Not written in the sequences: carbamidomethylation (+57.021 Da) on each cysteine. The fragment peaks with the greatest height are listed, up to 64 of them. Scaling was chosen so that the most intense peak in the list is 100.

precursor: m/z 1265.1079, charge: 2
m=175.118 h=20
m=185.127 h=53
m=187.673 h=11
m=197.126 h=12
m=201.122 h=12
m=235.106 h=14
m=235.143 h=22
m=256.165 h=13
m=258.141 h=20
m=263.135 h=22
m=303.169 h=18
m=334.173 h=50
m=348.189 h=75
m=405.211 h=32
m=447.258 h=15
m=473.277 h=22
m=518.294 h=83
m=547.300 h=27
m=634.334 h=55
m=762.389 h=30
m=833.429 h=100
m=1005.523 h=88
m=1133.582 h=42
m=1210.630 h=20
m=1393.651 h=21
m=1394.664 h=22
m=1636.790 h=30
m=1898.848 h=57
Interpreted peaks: y8 (833.429), y10 (1005.523), b5 (518.294), b3 (348.189), y17 (1898.848), y6 (634.334), b2 (185.127), int(AYV) (334.173), y11 (1133.582), int(AYVA) (405.211), y7 (762.389), y5 (547.300), int(YV) (263.135), y13 isotope (1394.664), int(YV-28) (235.143), y13 (1393.651), y2-18 (258.141), b4 (447.258), int(AY) (235.106)
Best match: LAYVALDFDQEMQTAAQSSALEK, probability 0.99
Mods: none; Formula: C110H173N27O39S; Theoretical neutral mass: 2528.2105 Da; Intensity explained: 84%; Bonds covered: 12 of 22; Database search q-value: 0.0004; Protein match: Actin (PANT1444_LOCUS18605, A0A6T7U5C1)

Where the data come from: Sample source (organism): Phaeocystis antarctica. The sample was digested using trypsin. Acquisition instrument: Q Exactive.